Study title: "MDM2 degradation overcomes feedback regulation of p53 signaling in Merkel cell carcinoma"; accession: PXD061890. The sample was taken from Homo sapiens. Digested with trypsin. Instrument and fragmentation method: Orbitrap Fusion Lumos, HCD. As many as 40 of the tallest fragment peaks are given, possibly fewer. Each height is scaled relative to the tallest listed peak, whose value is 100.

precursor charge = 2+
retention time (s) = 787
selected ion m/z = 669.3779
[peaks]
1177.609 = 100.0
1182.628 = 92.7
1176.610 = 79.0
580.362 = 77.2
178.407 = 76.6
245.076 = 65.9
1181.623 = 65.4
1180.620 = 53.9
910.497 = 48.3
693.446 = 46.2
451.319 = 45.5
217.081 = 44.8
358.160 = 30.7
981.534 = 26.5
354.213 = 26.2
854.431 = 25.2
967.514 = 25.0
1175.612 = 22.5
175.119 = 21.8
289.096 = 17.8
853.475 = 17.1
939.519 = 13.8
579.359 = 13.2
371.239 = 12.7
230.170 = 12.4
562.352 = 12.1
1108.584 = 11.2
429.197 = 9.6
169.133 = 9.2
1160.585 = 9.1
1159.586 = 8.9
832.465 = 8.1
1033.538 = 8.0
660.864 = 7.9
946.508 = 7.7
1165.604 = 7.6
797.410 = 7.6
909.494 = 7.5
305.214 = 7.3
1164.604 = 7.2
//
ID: [TMTpro]-SNYQGLPVR
Probability correct: 0.90
Modifications: a TMTpro tag on the N-terminus
Elemental formula: C53[13C]7H97N15[15N]2O17
Error: -0.9 ppm
Explained intensity: 14%
Backbone bonds with an ion: 6 of 8
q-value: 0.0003
Organism: Homo sapiens
Neutral mass: 1336.741 Da
What each peak is: y1+ at 175.119, tag ion at 305.214, y3-NH3+ at 354.213, y3+ at 371.239, parent-NH3++ at 660.864, b4+ at 797.410, y7+ at 832.465, b5+ at 854.431, a6+ at 939.519, y8+ at 946.508, b6+ at 967.514